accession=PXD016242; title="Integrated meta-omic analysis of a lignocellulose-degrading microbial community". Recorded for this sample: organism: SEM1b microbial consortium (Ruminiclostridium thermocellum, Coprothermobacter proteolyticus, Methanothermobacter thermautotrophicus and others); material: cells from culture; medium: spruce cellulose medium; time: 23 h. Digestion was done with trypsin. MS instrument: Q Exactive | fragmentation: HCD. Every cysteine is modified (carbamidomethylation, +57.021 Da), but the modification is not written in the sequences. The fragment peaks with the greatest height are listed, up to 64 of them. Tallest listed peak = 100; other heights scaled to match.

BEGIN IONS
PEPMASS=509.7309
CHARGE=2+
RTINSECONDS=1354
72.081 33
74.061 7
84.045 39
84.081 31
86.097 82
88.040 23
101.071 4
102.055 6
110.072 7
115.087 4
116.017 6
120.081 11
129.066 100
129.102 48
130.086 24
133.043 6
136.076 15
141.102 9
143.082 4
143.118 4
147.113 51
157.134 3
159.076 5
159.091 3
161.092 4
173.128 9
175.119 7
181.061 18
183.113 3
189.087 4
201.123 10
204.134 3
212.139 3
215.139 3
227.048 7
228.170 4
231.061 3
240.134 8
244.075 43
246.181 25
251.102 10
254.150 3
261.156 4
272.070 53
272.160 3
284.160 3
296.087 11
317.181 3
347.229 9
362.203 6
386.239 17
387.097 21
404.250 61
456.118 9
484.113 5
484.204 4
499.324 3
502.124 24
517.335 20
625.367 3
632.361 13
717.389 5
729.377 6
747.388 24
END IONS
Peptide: [Gln->pyro-Glu]-QCDDIGTVK
P(correct): 0.99
Molecular formula: C41H67N11O17S; Monoisotopic mass: 1017.4437 Da; Intensity explained: 71%; Observed mass: 1017.447 Da
Peak assignments: 86.097 Imm-L/I; 404.250 y4; 272.070 b2; 147.113 y1; 129.102 y1-18; 244.075 a2; 84.045 a1; 72.081 Imm-V; 84.081 Imm-K-17; 246.181 y2; 130.086 y1-17; 747.388 y7; 502.124 b4; 88.040 Imm-D; 387.097 b3; 517.335 y5; 386.239 y4-18; 632.361 y6; 201.123 int. TV; 347.229 y3; 173.128 int. TV-28; 74.061 Imm-T; 133.043 Imm-C(cam); 729.377 y7-18; 159.076 int. GT; 484.113 b4-18; 228.170 y2-18; 101.071 Imm-Q; 254.150 int. IGT-18; 499.324 y5-18; 272.160 int. IGT; 183.113 int. TV-18; 231.061 int. DD